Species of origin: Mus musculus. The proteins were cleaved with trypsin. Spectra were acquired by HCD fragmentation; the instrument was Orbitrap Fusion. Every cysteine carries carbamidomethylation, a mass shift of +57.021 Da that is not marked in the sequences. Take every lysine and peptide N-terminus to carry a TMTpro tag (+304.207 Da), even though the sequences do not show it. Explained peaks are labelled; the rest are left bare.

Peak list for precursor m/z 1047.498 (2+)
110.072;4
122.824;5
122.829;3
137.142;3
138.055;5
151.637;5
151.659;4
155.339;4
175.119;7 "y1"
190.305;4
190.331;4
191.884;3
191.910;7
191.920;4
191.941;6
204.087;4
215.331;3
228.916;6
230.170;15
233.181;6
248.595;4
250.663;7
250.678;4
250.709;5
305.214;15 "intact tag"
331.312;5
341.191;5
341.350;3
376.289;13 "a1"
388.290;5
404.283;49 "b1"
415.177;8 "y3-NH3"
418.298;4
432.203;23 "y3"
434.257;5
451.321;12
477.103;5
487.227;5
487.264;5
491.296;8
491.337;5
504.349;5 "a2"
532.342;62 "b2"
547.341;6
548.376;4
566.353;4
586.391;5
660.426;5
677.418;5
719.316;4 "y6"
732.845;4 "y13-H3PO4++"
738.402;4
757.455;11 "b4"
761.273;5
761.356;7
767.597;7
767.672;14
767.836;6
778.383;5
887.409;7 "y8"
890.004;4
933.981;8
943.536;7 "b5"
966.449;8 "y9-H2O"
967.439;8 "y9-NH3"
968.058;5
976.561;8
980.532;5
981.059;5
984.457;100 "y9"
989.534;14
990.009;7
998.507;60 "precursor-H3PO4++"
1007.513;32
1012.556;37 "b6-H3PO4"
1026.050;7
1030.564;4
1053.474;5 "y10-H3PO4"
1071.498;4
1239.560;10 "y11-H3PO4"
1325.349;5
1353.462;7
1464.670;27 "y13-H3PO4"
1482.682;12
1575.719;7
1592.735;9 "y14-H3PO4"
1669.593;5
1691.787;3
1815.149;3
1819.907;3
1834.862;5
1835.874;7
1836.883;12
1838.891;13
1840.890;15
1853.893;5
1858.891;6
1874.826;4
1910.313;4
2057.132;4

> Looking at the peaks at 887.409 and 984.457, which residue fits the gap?
Here the gap is 97.048, a match for proline (P) with its residue mass of 97.053.

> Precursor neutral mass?
First m/z − 1.00728, then × 2: 2092.981 Da.

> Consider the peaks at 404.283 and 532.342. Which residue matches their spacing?
The step is 128.059; glutamine (Q) has residue mass 128.059 and matches it.

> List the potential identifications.
VQPQWS[Phospho]PPAGTEPCR
Confidence in the match: firm, 99%